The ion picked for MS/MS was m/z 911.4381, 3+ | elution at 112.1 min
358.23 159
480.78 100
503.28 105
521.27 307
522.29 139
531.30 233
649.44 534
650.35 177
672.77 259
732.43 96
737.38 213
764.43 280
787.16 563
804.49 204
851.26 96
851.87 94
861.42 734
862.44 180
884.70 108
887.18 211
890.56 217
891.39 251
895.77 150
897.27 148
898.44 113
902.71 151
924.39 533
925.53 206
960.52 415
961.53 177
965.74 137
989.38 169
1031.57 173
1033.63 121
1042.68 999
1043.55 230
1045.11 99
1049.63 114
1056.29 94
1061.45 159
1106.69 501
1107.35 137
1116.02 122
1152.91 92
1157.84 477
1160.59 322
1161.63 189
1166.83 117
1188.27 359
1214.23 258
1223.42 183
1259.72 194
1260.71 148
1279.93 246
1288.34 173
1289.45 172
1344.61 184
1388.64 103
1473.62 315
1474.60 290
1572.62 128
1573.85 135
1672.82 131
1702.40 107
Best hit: (+229.16)-QYPWGVAEVEN(-17.03)GEHC(+57.02)DFTILR
Estimated confidence: favoured
Peak labels:
358.23 b1
480.78 b6^2
503.28 b2-H2O
521.27 b2
522.29 b2 13C
531.30 y8^2
649.44 y5
650.35 y5 13C
672.77 y11^2
737.38 y12^2
764.43 y6
787.16 y13^2
804.49 b4
851.26 y14^2
861.42 b5
862.44 b5 13C
887.18 y15^2
924.39 y7
925.53 y7 13C
960.52 b6
961.53 b6 13C
1031.57 b7
1033.63 b16-H2O^2
1042.68 b16^2
1061.45 y8
1106.69 y19^2
1116.02 b17^2
1160.59 b8
1161.63 b8 13C
1166.83 b18^2
1188.27 y20^2
1214.23 b19-H2O^2
1223.42 b19^2
1259.72 b9
1260.71 b9 13C
1279.93 b20^2
1344.61 y11
1388.64 b10
1473.62 y12
1474.60 y12 13C
1572.62 y13

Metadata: The sample was prepared from Homo sapiens. Digestion protease: trypsin. The instrument was Orbitrap Fusion Lumos, and the fragmentation method was CID. Fragment m/z values are accurate only to about 0.5.